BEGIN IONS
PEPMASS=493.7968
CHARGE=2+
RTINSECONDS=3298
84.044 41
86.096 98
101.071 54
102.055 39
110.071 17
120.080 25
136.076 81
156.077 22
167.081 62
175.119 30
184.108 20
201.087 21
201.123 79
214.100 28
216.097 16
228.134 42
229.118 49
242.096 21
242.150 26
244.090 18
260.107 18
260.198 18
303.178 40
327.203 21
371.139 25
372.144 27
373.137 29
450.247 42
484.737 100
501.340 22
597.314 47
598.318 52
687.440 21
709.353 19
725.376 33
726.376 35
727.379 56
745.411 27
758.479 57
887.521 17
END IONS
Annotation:
| m/z | ion |
|---|---|
| 260.198 | y2 +LK |
| 501.340 | y4 +LQ |
| 687.440 | y6 +SV |
| 758.479 | y7 +A |
| 887.521 | y8 +E |
| 229.118 | b2 +VE |
| 201.123 | a2 |
| 84.044 | imm. E-H2O |
| 86.096 | imm. L/I |
| 101.071 | imm. Q |
| 102.055 | imm. E |
Putative IDs:
1. VEASVLQLK, 99%
PTMs: none
Elemental formula: C44H79N11O14
Mass error: -1.8 ppm
Explained intensity: 33%
Cleavages seen: 5 of 8
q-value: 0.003
Order not fixed by the main ion series: S4-V5, L6-Q7, L8-K9

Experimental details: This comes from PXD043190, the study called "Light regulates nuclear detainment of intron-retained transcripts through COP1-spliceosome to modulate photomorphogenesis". The specimen is from Arabidopsis thaliana. Sample conditions: genotype: DCS3 overexpression (HA tag); treatment: immunoprecipitation bait DCS3 (HA tag). The digestion used trypsin. Tandem mass spectra were obtained on Orbitrap Fusion by means of HCD fragmentation.